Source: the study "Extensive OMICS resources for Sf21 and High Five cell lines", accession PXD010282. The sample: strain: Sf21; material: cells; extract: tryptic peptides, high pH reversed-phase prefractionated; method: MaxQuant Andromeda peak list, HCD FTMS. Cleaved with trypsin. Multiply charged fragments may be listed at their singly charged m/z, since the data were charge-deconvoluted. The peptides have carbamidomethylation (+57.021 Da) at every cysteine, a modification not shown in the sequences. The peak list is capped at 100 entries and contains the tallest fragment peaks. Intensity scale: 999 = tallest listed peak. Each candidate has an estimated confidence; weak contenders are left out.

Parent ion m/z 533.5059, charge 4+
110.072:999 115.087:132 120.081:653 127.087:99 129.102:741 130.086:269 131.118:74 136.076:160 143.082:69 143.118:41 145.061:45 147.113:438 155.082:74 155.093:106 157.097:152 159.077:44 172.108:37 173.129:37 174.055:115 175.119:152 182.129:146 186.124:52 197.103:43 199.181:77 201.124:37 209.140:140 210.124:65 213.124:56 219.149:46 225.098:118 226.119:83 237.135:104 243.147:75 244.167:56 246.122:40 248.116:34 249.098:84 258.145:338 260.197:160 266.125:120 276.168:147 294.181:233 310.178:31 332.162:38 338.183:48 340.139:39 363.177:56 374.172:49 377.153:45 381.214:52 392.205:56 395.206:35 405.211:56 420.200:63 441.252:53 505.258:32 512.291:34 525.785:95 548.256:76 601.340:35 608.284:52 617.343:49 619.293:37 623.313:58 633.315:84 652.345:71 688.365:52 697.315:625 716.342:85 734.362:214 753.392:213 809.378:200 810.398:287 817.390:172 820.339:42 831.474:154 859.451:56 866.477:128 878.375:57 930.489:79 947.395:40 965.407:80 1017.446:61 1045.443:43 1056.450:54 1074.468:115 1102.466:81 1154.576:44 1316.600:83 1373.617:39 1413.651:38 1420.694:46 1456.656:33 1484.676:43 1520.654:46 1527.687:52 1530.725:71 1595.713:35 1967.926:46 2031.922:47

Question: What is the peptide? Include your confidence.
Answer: VGPQHQAGSDSHLTGM[+15.9949]AFFK
Certainty: firm, 99%
Runners-up: none in contention

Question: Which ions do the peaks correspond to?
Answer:
imm H 110.072
imm F 120.081
a2 129.102
y1-NH3 130.086
y1 147.113
b2 157.097
y2-H2O 276.168
y2 294.181
internal-SHL 338.183
internal-PQH 363.177
internal-TGM[+15.9949]A 377.153
internal-GPQH 420.200
y3 441.252
y4 512.291
internal-PQHQAG 619.293
y6-CH4SO 652.345
y6 716.342
y7-CH4SO 753.392
y7 817.390
y8-CH4SO 866.477
y8 930.489
y10 1154.576
y13 1413.651
y14-CH4SO 1420.694
y14 1484.676
y15-NH3 1595.713
y19-CH4SO 1967.926
y19 2031.922